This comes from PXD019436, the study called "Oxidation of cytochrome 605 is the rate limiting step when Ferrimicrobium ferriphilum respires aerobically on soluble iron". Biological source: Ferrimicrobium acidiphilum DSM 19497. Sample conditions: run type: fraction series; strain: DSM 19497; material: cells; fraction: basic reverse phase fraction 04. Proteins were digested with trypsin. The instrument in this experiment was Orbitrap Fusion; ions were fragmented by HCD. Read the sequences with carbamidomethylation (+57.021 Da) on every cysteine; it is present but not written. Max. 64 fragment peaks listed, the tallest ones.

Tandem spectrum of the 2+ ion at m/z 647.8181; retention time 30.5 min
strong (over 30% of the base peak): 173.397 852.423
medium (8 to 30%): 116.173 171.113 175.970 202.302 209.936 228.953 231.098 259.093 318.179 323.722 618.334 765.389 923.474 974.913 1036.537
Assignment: EELASFAGDTVR
Match confidence: 0.90
Alternatives: none
PTMs: none
Monoisotopic mass: 1293.6201 Da
Matched intensity: 36%
Backbone bonds with an ion: 3 of 11
Species: Ferrimicrobium acidiphilum
Neutral mass: 1293.622 Da
Residues the ladder does not order: L3-A4, F6-R12
What each peak is: 231.098 [a2], 259.093 [b2], 765.389 [y7], 852.423 [y8], 1036.537 [y10]